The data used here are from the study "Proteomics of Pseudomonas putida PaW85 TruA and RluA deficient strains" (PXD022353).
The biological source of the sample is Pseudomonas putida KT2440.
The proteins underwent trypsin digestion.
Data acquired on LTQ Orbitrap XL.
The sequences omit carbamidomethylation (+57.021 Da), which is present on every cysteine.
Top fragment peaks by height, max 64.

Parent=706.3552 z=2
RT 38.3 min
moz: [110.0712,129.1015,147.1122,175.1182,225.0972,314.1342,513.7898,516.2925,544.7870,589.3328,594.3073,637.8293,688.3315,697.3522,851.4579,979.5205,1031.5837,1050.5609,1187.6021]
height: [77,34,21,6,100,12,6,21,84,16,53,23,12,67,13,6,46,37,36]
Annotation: 147.1122 = y1, 589.3328 = y6, 851.4579 = y8, 979.5205 = y9, 1050.5609 = y10, 1187.6021 = y11, 594.3073 = y11 2+, 637.8293 = y12 2+, 225.0972 = b2, 129.1015 = y1-H2O, 697.3522 = precursor-H2O 2+, 110.0712 = H immonium
ID: HSHAQYVAGNSLK (99%)
Chemical formula: C61H94N20O19 | Monoisotopic mass: 1410.7004 Da | Error: -3.2 ppm | Bond coverage: 7 of 12 | Source protein: ferroxidase (PP_4856, Q88DG9)